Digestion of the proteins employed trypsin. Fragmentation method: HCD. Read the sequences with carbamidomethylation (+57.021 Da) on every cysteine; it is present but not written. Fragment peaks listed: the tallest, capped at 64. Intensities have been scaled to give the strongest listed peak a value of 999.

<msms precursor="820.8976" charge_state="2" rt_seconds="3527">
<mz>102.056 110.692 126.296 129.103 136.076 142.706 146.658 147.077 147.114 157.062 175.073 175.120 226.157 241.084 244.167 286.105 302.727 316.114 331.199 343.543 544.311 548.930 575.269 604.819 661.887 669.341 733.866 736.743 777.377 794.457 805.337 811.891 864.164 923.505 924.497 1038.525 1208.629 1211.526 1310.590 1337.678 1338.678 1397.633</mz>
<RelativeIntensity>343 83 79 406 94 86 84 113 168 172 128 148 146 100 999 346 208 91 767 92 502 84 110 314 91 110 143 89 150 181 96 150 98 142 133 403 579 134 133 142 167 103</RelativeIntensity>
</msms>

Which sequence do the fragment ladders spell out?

The precursor ion at m/z 820.8976 carries charge 2+, so its neutral mass is 1639.781 Da.

Beginning at water plus a proton (19.018), read the y ions from the C-terminus:
y1 147.114: +128.096 = K
y2 244.167: +97.053 = P
y3 331.199: +87.032 = S
y5 544.311: +213.112 = tentatively G + R, or N + V, order unknown
y7 794.457: +250.146 = tentatively H + L/I, order unknown
y8 923.505: +129.048 = E
y9 1038.525: +115.020 = D
y11 1208.629: +170.104 = tentatively A + V, or G + L/I, order unknown
y12 1337.678: +129.049 = a mass that would fit E
Last y ion to MH+: 303.11 = a stretch of undetermined residues

Reading the b ions from the N-terminus, with a proton (1.007) as the start:
b2 175.073: +174.066 = a mass that would fit S + S
b 1211.526: +1036.453 = a stretch of undetermined residues
b 1310.590: +99.064 = V
b 1397.633: +87.043 = S
What is left from the last b ion to MH+ less water: 225.14 = tentatively K + P, order unknown

The complement of y 1337.678 lies 129.04 from b 175.073: E
The complement of y 544.311 lies 114.04 from b 1211.526: N

These steps get as far as {174.066}E{129.049}{170.104}DE{250.146}NVSPK, leaving the gaps open.

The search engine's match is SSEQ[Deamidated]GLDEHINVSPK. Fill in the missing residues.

SS weighs 174.064, for the gap of 174.066.
Q[Deamidated] weighs 129.043, for the gap of 129.049.
GL weighs 170.106, for the gap of 170.104.
HI weighs 250.143, for the gap of 250.146.
The whole peptide comes to 1639.769 Da, against 1639.781 measured.

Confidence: 99%
Matched peaks: y1 (147.11) | y2 (244.17) | y3 (331.20) | y5 (544.31) | y7 (794.46) | y8 (923.51) | y9 (1038.53) | y11 (1208.63) | y11++ (604.82) | y12 (1337.68) | y12++ (669.34) | y13++ (733.87) | y14++ (777.38) | b2 (175.07) | b11 (1211.53) | b12 (1310.59) | b13 (1397.63) | y1-H2O (129.10) | y2-H2O (226.16) | b2-H2O (157.06) | b3-H2O (286.11) | a2 (147.08) | prec-H2O++ (811.89) | internal EQ[Deamidated]G (316.11) | imm E (102.06) | y12 isotope (1338.68)